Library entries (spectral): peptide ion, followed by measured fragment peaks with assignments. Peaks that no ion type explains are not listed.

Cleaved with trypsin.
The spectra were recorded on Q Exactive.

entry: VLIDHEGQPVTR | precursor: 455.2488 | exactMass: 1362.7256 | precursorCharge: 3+
| M/Z | norm. int. | annotation |
| :--- | :--- | :--- |
| 101.072 | 262 | immonium Q |
| 102.055 | 197 | immonium E |
| 110.072 | 961 | immonium H |
| 112.087 | 60 | immonium R-NH3 |
| 158.092 | 51 | y1-NH3+ |
| 175.119 | 413 | y1+ |
| 185.165 | 999 | a2+ |
| 213.160 | 233 | b2+ |
| 276.167 | 166 | y2+ |
| 366.177 | 180 | IDH internal |
| 382.136 | 57 | DHE internal |
| 462.238 | 99 | y8++ |
| 472.288 | 601 | y4+ |
| 495.220 | 53 | IDHE internal |
| 657.368 | 493 | y6+ |
| 786.410 | 378 | y7+ |
Posterior probability: 0.99

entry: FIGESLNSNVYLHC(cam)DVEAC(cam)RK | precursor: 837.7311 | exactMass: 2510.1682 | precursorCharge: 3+
| M/Z | norm. int. | annotation |
| :--- | :--- | :--- |
| 187.072 | 67 | GE internal |
| 202.082 | 49 | NS internal |
| 233.165 | 999 | a2+ |
| 256.092 | 23 | GES-H2O internal |
| 261.160 | 217 | b2+ |
| 274.103 | 82 | GES internal |
| 300.156 | 22 | IGE internal |
| 303.214 | 15 | y2+ |
| 315.166 | 20 | SLN internal |
| 316.125 | 15 | NSN internal |
| 318.181 | 64 | b3+ |
| 415.193 | 16 | NSNV internal |
| 419.229 | 18 | a4+ |
| 447.224 | 17 | b4+ |
| 463.245 | 16 | y3+ |
| 534.282 | 60 | y4+ |
| 663.325 | 18 | y5+ |
| 762.392 | 107 | y6+ |
| 877.419 | 47 | y7+ |
| 932.923 | 15 | y15++ |
| 1032.983 | 21 | y17++ |
| 1037.451 | 100 | y8+ |
| 1126.013 | 54 | y19++ |
| 1174.510 | 149 | y9+ |
| 1287.591 | 51 | y10+ |
| 1288.597 | 72 | y10+ iso1 |
| 1450.656 | 106 | y11+ |
| 1549.724 | 24 | y12+ |
| 1750.785 | 12 | y14+ |
Posterior probability: 0.99

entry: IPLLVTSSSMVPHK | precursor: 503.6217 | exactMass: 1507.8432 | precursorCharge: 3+
| M/Z | norm. int. | annotation |
| :--- | :--- | :--- |
| 104.053 | 221 | immonium M |
| 110.072 | 113 | immonium H |
| 129.102 | 103 | y1-H2O+ |
| 130.086 | 74 | y1-NH3+ |
| 147.113 | 103 | y1+ |
| 173.129 | 50 | VT-CO internal |
| 183.113 | 32 | VT-H2O internal |
| 183.149 | 493 | a2+ |
| 185.165 | 173 | LV-CO internal |
| 189.087 | 33 | TS internal |
| 191.085 | 38 | SM-CO internal |
| 199.180 | 158 | LL-CO internal |
| 201.123 | 72 | VT internal |
| 207.124 | 73 | PH-CO internal |
| 211.144 | 534 | b2+ |
| 213.160 | 80 | LV internal |
| 219.080 | 48 | SM internal |
| 227.175 | 149 | LL internal |
| 235.119 | 482 | PH internal |
| 266.161 | 106 | y2-H2O+ |
| 284.172 | 245 | y2+ |
| 314.207 | 34 | LVT internal |
| 324.228 | 406 | b3+ |
| 363.214 | 200 | y3-H2O+ |
| 381.224 | 999 | y3+ |
| 409.317 | 40 | a4+ |
| 423.296 | 202 | PLLV internal |
| 437.312 | 87 | b4+ |
| 480.294 | 150 | y4+ |
| 508.386 | 18 | a5+ |
| 524.345 | 65 | PLLVT internal |
| 536.382 | 81 | b5+ |
| 611.334 | 105 | y5+ |
| 619.417 | 35 | b6-H2O+ |
| 698.365 | 164 | y6+ |
| 706.450 | 17 | b7-H2O+ |
| 785.399 | 124 | y7+ |
| 872.429 | 127 | y8+ |
| 973.477 | 180 | y9+ |
| 1072.546 | 78 | y10+ |
Posterior probability: 0.99

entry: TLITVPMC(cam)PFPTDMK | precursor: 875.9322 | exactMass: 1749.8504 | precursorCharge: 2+
| M/Z | norm. int. | annotation |
| :--- | :--- | :--- |
| 129.102 | 54 | y1-H2O+ |
| 147.113 | 66 | y1+ |
| 173.129 | 63 | TV-CO internal |
| 187.144 | 850 | a2+ |
| 197.129 | 141 | b2-H2O+ |
| 201.123 | 83 | TV internal |
| 215.139 | 999 | b2+ |
| 278.154 | 38 | y2+ |
| 310.212 | 64 | b3-H2O+ |
| 328.223 | 45 | b3+ |
| 389.131 | 141 | PMC(cam) internal |
| 411.260 | 392 | b4-H2O+ |
| 429.271 | 66 | b4+ |
| 510.328 | 43 | b5-H2O+ |
| 591.280 | 359 | y5+ |
| 633.254 | 69 | PMC(cam)PF internal |
| 835.403 | 273 | y7+ |
| 995.430 | 58 | y8+ |
| 1223.527 | 402 | y10+ |
Posterior probability: 0.99

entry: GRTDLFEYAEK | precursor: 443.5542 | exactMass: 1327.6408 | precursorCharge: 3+
| M/Z | norm. int. | annotation |
| :--- | :--- | :--- |
| 102.056 | 167 | immonium E |
| 120.081 | 999 | immonium F |
| 129.103 | 189 | y1-H2O+ |
| 130.087 | 97 | y1-NH3+ |
| 136.076 | 325 | immonium Y |
| 147.113 | 164 | y1+ |
| 197.104 | 13 | b2-NH3+ |
| 201.087 | 39 | AE internal |
| 207.113 | 14 | YA-CO internal |
| 235.108 | 40 | YA internal |
| 258.145 | 70 | y2-H2O+ |
| 276.156 | 49 | y2+ |
| 346.140 | 21 | EYA-H2O internal |
| 347.193 | 82 | y3+ |
| 364.151 | 11 | EYA internal |
| 430.205 | 372 | b4+ |
| 510.256 | 86 | y4+ |
| 515.293 | 11 | a5+ |
| 543.289 | 165 | b5+ |
| 621.289 | 32 | y5-H2O+ |
| 639.299 | 75 | y5+ |
| 662.362 | 30 | a6+ |
| 690.356 | 46 | b6+ |
| 786.368 | 12 | y6+ |
Posterior probability: 0.99